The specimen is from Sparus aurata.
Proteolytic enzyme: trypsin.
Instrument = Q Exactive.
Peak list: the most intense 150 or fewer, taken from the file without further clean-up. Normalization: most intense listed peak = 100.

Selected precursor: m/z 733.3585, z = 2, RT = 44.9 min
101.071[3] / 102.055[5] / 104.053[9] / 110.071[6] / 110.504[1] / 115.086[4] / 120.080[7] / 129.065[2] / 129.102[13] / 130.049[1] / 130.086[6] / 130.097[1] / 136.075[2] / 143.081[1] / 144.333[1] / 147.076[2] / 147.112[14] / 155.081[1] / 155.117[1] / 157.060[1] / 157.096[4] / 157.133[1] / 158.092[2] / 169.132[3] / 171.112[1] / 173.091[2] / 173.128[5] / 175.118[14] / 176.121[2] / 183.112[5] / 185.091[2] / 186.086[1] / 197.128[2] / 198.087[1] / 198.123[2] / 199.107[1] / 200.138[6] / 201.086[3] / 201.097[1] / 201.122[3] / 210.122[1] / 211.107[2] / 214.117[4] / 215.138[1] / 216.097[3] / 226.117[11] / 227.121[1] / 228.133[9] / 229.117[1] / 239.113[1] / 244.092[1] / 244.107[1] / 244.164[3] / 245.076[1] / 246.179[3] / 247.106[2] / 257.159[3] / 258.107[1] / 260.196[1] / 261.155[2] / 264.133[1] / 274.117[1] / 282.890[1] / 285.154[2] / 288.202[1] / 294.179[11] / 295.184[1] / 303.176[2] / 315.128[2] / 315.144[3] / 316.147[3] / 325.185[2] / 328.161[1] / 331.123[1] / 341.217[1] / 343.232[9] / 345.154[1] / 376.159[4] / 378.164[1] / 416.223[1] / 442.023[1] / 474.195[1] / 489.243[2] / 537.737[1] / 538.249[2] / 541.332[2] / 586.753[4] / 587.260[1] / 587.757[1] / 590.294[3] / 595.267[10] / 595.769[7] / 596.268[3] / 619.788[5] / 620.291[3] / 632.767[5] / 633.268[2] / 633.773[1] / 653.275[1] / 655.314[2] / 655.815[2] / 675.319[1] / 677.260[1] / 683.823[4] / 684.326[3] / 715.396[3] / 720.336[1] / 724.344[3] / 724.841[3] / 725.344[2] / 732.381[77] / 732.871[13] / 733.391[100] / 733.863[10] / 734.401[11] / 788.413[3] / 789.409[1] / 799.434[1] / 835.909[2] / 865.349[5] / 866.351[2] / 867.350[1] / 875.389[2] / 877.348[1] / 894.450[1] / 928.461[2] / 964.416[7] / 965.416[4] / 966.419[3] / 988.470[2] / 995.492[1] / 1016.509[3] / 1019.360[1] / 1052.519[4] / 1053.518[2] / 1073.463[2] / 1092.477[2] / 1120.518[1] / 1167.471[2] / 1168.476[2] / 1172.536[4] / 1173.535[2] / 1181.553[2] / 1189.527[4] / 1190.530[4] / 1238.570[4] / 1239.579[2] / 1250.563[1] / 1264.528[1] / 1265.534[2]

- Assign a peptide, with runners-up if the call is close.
  VGGAEGTKLDEDFK
How sure: 90%
Also possible: none

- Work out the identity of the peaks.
  102.055 is imm E | 120.080 is imm F | 129.102 is a2 | 130.086 is y1-17 | 147.112 is y1 | 157.096 is b2 | 186.086 is GGA internal | 214.117 is b3 | 257.159 is a4 | 258.107 is GAE internal | 285.154 is b4 | 294.179 is y2 | 295.184 is y2 13C | 315.128 is GGAE internal | 489.243 is y8-18^2+ | 538.249 is y4 | 653.275 is y5 | 655.314 is y12^2+ | 655.815 is y12^2+ 13C | 683.823 is y13^2+ | 684.326 is y13^2+ 13C | 724.841 is precursor-17^2+ | 725.344 is precursor-17^2+ 13C | 894.450 is y7 | 928.461 is b10 | 995.492 is y8 | 1052.519 is y9 | 1053.518 is y9 13C | 1172.536 is b12 | 1173.535 is b12 13C | 1181.553 is y10
Likely also present: SGMPQVC[Carbamidomethyl]DSC[Carbamidomethyl]PVK, 2+, precursor 732.82. Ions: 246.179 is y2 | 343.232 is y3 | 590.294 is y5 | 865.349 is y7 | 964.416 is y8 | 1092.477 is y9 | 1189.527 is y10